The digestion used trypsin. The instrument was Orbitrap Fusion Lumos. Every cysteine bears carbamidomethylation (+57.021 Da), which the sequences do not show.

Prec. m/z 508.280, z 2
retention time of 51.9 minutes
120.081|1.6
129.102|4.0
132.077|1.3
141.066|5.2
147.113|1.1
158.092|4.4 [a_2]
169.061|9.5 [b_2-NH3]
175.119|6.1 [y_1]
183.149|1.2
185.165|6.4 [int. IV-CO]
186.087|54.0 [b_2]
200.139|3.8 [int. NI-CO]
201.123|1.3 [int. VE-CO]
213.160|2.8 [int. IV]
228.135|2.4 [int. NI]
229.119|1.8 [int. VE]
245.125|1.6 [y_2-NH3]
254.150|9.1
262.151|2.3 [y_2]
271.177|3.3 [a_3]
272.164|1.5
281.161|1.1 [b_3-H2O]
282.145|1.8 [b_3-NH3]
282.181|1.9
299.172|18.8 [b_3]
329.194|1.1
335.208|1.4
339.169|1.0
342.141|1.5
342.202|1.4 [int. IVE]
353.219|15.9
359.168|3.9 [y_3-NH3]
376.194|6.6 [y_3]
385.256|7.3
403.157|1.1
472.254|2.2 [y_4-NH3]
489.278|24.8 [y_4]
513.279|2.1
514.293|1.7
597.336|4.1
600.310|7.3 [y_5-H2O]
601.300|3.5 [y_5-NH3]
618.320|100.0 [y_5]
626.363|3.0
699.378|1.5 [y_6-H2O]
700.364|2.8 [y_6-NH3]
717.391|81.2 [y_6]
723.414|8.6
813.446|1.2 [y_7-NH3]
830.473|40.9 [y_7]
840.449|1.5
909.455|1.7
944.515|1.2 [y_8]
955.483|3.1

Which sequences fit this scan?
ANIVELNSR [99%]

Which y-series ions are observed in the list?
y1, y2, y3, y4, y5, y6, y7 and y8.

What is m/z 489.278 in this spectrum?
The ion at m/z 489.278 is y_4, corresponding to the last 4 residues (LNSR), charge 1+.

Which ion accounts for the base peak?
That peak, m/z 618.320, is y_5: the last 5 residues (ELNSR), charge 1+.